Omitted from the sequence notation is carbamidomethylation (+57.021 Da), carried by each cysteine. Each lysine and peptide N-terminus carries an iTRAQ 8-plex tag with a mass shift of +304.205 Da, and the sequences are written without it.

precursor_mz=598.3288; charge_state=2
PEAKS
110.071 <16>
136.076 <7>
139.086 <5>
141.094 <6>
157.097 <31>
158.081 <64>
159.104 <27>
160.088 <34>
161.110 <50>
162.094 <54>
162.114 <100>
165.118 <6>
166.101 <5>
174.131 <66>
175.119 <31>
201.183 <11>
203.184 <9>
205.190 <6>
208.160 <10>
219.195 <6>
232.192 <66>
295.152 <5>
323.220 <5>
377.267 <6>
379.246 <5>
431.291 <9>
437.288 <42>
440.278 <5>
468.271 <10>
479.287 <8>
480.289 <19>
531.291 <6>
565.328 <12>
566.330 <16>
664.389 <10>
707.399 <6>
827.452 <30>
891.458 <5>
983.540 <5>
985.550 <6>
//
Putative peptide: YVGM(+15.99)LHR 0.90
Modifications: oxidation on M4 | Chemical formula: C46[13C]7H86N15[15N]O13S | Monoisotopic mass: 1194.6486 Da | Share of listed intensity explained: 13% | Backbone bonds with an ion: 2 of 6 | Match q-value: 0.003 | Species: Phaeodactylum tricornutum | Neutral mass: 1194.643 Da | Residues the ladder does not order: V2-H6
Ions assigned: 175.119 = y1, 468.271 = b1, 295.152 = y2-NH3, 664.389 = y6-CH4SO, 707.399 = b4-CH4SO, 440.278 = a1, 566.330 = parent-CH4SO 2+, 110.071 = Imm-H, 136.076 = Imm-Y

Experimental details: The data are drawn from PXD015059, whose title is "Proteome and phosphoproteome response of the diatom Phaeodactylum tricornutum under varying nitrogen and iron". Source organism: Phaeodactylum tricornutum. Conditions of this sample: material: cells. The digesting enzyme was trypsin. The instrument used was LTQ Orbitrap Velos.